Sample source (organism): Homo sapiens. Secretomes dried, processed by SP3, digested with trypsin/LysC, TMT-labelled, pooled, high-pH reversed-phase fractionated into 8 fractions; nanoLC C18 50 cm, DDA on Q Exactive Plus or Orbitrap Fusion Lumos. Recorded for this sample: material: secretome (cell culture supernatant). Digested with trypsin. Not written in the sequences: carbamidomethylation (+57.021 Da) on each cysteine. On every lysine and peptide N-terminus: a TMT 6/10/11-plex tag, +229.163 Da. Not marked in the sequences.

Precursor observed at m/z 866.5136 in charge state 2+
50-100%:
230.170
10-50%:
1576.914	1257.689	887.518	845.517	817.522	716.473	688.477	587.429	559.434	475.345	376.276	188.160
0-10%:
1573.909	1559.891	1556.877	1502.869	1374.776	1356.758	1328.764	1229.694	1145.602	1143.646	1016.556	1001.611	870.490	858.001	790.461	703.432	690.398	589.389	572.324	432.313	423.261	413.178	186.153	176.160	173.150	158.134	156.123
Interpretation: KEEPSNNVK, very strong
Chemical formula: C67[13C]12H133N16[15N]3O23
Theoretical neutral mass: 1731.0135 Da
Matched intensity: 80%
Bond coverage: 8 of 8
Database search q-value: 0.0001
From protein: Importin subunit beta-1 (KPNB1, Q14974)
Position in protein: 183-191
Measured neutral mass: 1731.013 Da
Annotation:
- 230.170: tag ion
- 376.276: y1
- 413.178: int. PSNN
- 475.345: y2
- 559.434: a1
- 572.324: b6++
- 587.429: b1
- 589.389: y3
- 688.477: a2
- 703.432: y4
- 716.473: b2
- 790.461: y5
- 817.522: a3
- 845.517: b3
- 858.001: prec-NH3++
- 870.490: y6-NH3
- 887.518: y6
- 1016.556: y7
- 1143.646: b6
- 1145.602: y8
- 1229.694: a7
- 1257.689: b7
- 1328.764: a8
- 1356.758: b8